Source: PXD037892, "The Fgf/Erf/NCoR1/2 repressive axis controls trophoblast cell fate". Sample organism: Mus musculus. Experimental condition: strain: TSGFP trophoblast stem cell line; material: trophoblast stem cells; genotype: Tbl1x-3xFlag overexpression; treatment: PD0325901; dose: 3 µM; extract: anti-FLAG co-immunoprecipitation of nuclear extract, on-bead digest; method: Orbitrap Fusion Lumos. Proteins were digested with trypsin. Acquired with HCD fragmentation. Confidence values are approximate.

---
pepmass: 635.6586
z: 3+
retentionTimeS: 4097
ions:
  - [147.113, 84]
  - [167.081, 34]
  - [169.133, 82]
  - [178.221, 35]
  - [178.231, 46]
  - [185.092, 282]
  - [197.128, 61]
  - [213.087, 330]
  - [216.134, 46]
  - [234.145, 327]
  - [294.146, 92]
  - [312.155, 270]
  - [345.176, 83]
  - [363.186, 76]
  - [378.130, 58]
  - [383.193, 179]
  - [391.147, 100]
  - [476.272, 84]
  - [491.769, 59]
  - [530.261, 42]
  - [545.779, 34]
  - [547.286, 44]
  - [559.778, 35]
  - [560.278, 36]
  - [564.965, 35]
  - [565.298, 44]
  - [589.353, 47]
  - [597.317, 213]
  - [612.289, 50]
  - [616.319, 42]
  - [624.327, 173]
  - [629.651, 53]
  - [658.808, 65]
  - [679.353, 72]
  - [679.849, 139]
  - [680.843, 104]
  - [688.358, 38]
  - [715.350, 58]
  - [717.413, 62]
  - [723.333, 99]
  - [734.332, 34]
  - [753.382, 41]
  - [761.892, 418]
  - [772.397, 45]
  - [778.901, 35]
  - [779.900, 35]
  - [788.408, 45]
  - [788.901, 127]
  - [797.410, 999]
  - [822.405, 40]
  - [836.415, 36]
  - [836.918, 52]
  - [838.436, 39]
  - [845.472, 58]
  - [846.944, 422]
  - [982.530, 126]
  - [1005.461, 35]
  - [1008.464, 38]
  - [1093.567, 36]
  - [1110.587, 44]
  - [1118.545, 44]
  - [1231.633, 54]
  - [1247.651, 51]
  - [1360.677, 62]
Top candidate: DPVAFQHQHQQLLESK
How sure: near certain, 99%
Runners-up: n/a
Calculated monoisotopic mass: 1903.9541 Da
Explained intensity: 84%
Observed mass: 1903.954 Da
Residues whose order the peaks leave open: none
Fragment annotation: y1 (147.113); y2 (234.145); y3 (363.186); y4 (476.272); y5 (589.353); y6 (717.413); y7 (845.472); y8 (982.530); y8++ (491.769); y9 (1110.587); y10 (1247.651); y10++ (624.327); y11++ (688.358); y12++ (761.892); y13++ (797.410); y14++ (846.944); y14+++ (564.965); y15+++ (597.317); b2 (213.087); b3 (312.155); b4 (383.193); b5 (530.261); b11++ (658.808); b12++ (715.350); b14++ (836.415); y2-H2O (216.134); y3-H2O (345.176); y9-NH3 (1093.567); y9-NH3++ (547.286); y11-H2O++ (679.353); y11-NH3++ (679.849); y12-NH3++ (753.382); y13-H2O++ (788.408); y13-NH3++ (788.901); y14-NH3++ (838.436); b3-H2O (294.146); a2 (185.092); precursor-H2O+++ (629.651); int. PV-CO (169.133); int. PV (197.128); y14+++ 13C (565.298); b14++ 13C (836.918)